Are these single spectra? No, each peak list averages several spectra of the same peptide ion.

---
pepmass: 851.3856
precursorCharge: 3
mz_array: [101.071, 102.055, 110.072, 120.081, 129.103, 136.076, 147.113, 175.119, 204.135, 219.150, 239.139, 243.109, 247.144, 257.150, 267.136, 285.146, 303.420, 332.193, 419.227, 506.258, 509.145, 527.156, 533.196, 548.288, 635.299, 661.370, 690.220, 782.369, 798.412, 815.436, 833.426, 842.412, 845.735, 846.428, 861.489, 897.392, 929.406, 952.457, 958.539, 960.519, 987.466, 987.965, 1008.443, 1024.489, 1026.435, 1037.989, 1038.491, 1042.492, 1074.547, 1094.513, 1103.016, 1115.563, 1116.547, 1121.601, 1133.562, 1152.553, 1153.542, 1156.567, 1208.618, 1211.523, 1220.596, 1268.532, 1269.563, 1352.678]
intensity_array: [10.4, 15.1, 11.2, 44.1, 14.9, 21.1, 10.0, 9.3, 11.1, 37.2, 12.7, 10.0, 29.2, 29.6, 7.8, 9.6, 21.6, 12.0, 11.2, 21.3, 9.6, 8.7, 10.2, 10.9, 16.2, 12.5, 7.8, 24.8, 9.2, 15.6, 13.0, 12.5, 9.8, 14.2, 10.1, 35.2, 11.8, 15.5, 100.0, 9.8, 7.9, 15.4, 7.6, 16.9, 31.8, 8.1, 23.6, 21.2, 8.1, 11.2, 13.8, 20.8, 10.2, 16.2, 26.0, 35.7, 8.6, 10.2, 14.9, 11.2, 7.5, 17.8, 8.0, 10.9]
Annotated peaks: y1 at 147.11, y2 at 204.14, y4 at 332.19, y5 at 419.23, y6 at 506.26, y7 at 635.30, y8 at 782.37, y9 at 897.39, y10 at 1026.44, y12 at 1211.52, y13 at 1268.53, b7 at 929.41, b8 at 1042.49, y1-H2O at 129.10, y10-H2O at 1008.44, b8-H2O at 1024.49, a1 at 102.06, int. GGQ at 243.11, Imm-Q at 101.07, Imm-H at 110.07, Imm-F at 120.08, Imm-Y at 136.08
Rank 1: EIETYH[+42.0106]NLLEGGQEDFESSGAGK [confident, 99%]
Modifications: acetylation on H6; Matched intensity: 36%; Bond coverage: 13 of 22

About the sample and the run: Sampled organism(s): Escherichia coli. The spectra were recorded with HCD fragmentation.